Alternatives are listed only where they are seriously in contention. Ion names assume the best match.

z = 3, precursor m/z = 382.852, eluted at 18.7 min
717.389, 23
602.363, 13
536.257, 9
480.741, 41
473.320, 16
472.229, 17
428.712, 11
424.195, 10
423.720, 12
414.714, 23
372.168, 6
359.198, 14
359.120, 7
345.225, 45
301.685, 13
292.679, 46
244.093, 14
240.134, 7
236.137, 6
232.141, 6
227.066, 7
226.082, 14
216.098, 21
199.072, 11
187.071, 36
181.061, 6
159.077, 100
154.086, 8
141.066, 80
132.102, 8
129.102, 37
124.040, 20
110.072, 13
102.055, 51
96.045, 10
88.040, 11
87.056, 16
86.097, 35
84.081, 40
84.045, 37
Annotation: 132.102: y1 +L, 345.225: y3 +GR, 473.320: y4 +K, 602.363: y5 +E, 301.685: y5++, 717.389: y6 +D, 359.198: y6++, 423.720: y7++ +E, 480.741: y8++ +N, 187.071: b2 +GE, 292.679: y5-H2O++, 414.714: y7-H2O++, 472.229: y8-NH3++, 536.257: y9-H2O++, 159.077: a2, 216.098: internal EN-CO, 226.082: internal EN-H2O, 244.093: internal EN, 359.120: internal NED, 84.045: imm E-H2O, 84.081: imm K-NH3, 86.097: imm L/I, 87.056: imm N, 88.040: imm D, 102.055: imm E
Top hit: GENEDEKGRL
Confidence in the match: 99%
Close rivals: nothing close
Theoretical neutral mass: 1145.5313 Da | Explained intensity: 74% | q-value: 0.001 | Organism: Homo sapiens | Order taken from the database: G1-E2, G8-R9

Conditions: The biological material was derived from Homo sapiens. No protease was used to prepare these peptides. Fragment spectra were generated by HCD and measured on Q Exactive HF.